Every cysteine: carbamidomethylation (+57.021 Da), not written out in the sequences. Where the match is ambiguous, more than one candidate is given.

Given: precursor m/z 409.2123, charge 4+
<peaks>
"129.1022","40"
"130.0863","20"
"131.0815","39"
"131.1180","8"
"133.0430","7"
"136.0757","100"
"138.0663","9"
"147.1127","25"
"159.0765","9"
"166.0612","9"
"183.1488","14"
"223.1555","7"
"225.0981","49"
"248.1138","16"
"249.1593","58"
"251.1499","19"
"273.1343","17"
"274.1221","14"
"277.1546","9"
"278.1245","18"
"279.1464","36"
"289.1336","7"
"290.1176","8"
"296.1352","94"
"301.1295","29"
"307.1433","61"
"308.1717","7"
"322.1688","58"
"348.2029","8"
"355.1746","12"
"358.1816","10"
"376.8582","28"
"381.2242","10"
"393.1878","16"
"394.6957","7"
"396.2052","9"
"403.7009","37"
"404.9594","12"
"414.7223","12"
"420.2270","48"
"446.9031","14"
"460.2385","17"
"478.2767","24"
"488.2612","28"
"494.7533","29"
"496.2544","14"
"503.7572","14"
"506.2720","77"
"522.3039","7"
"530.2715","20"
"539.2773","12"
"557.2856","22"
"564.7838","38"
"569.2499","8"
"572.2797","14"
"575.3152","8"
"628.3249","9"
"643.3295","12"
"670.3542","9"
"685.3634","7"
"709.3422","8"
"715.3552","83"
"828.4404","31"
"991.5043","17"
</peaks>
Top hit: HSAPIHYISAHLCK (99%)
PTMs: only the fixed ones | Formula: C73H112N22O19S | Precursor error: +0.4 ppm | Explained intensity: 90% | Backbone bonds with an ion: 12 of 13
Assignments: y1-H2O = 129.1022 | y1-NH3 = 130.0863 | int. SA-CO = 131.0815 | immonium C(cam) = 133.0430 | immonium Y = 136.0757 | y1 = 147.1127 | int. SA = 159.0765 | int. IH-CO = 223.1555 | b2 = 225.0981 | int. YI-CO = 249.1593 | int. IH = 251.1499 | int. HY-CO = 273.1343 | int. LC = 274.1221 | int. YI = 277.1546 | b3-H2O = 278.1245 | y4++ = 279.1464 | y2-H2O = 289.1336 | y2-NH3 = 290.1176 | b3 = 296.1352 | int. HY = 301.1295 | y2 = 307.1433 | b6++ = 322.1688 | int. PIH = 348.2029 | y6++ = 358.1816 | y9+++ = 376.8582 | b4 = 393.1878 | b7-H2O++ = 394.6957 | b7++ = 403.7009 | precursor-NH3++++ = 404.9594 | y7++ = 414.7223 | y3 = 420.2270 | y11+++ = 446.9031 | b8++ = 460.2385 | a5 = 478.2767 | b5-H2O = 488.2612 | b9-H2O++ = 494.7533 | y8++ = 496.2544 | b9++ = 503.7572 | b5 = 506.2720 | b10-H2O++ = 530.2715 | b10++ = 539.2773 | y4 = 557.2856 | y9++ = 564.7838 | y5 = 628.3249 | b6 = 643.3295 | y6 = 715.3552 | y7 = 828.4404 | y8 = 991.5043

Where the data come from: Organism of origin: Trichoplusia ni. Sample details: strain: High Five cells; material: purified recombinant human UBR4/KCMF1/CALM1 complex with copurified insect proteins; extract: HisTrap affinity and size-exclusion purification. Protein cleavage by trypsin. Data were collected with HCD fragmentation on Orbitrap Exploris 480.